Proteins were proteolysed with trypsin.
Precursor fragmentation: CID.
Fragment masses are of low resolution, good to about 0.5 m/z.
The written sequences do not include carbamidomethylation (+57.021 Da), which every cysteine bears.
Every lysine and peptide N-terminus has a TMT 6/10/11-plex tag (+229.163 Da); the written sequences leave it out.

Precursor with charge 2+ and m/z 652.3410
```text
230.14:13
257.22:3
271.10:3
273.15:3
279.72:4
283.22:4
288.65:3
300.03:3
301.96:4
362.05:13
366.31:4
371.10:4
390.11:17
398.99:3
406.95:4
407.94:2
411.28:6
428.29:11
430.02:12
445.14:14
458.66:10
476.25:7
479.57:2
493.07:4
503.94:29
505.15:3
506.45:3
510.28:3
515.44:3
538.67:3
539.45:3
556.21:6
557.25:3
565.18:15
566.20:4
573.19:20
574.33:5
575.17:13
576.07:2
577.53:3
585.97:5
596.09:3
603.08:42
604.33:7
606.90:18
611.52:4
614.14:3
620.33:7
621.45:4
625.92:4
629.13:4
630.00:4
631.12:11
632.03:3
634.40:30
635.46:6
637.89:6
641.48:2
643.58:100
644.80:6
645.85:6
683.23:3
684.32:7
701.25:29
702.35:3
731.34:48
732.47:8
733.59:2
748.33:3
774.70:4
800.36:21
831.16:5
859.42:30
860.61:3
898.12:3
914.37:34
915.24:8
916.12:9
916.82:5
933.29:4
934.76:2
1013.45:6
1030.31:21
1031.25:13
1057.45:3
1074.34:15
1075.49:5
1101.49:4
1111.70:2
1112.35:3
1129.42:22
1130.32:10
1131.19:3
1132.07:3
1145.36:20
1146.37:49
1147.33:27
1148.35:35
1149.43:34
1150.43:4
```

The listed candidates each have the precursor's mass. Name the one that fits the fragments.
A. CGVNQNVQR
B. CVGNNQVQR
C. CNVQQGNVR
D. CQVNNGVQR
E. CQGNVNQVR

CNVQQGNVR, choice C. Matched b and y ions: 4 for A, 6 for B, 13 for C, 6 for D and 5 for E.

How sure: 99%
Explained peaks: 362.05 (a(1)); 371.10 (y(3)-17); 390.11 (b(1)); 445.14 (y(4)); 556.21 (y(5)-17); 573.19 (y(5)); 574.33 (y(5)+i); 575.17 (a(3)); 603.08 (b(3)); 643.58 (precursor-18^2); 701.25 (y(6)); 702.35 (y(6)+i); 731.34 (b(4)); 732.47 (b(4)+i); 800.36 (y(7)); 859.42 (b(5)); 860.61 (b(5)+i); 914.37 (y(8)); 915.24 (y(8)+i); 1013.45 (b(7)-17); 1030.31 (b(7)); 1031.25 (b(7)+i); 1101.49 (a(8)); 1112.35 (b(8)-17); 1129.42 (b(8)); 1130.32 (b(8)+i)